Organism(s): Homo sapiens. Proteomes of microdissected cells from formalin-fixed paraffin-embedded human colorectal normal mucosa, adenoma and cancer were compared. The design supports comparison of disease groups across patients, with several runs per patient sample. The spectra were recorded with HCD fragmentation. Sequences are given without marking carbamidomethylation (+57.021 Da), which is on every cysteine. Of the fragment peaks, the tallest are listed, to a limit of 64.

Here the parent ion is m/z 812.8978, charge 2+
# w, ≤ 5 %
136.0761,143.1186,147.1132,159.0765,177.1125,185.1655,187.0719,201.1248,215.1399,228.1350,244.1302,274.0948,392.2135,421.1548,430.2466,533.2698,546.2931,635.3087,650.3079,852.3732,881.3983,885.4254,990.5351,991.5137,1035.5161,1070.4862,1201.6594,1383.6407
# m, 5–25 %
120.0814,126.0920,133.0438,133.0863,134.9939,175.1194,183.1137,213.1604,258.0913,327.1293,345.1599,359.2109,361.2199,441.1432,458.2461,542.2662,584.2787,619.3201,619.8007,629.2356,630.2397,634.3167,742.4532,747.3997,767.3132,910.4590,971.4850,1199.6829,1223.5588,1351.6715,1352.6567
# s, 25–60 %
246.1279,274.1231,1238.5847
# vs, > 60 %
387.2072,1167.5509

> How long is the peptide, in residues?
14 amino acid residues.

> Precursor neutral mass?
With 1.00728 as the proton mass, (m/z − 1.00728) × 2 = 1623.781 Da.

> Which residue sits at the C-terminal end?
Arginine (R)

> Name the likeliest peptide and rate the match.
1) CLLAPCYLTGDSVR | 99%

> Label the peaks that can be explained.
a1 133.0438, Imm-Y 136.0761, TG internal 159.0765, y1 175.1194, LT internal 215.1399, a2 246.1279, PC internal 258.0913, b2 274.1231, a3 359.2109, y3 361.2199, b3 387.2072, PCY internal 421.1548, a4 430.2466, b4 458.2461, y5 533.2698, y10^2 584.2787, y11^2 619.8007, y6 634.3167, y7 747.3997, y8 910.4590, y10 1167.5509, y11 1238.5847, y12 1351.6715

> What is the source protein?
Transcription elongation factor A protein 3 (TCEA3, O75764), residues 175 to 188.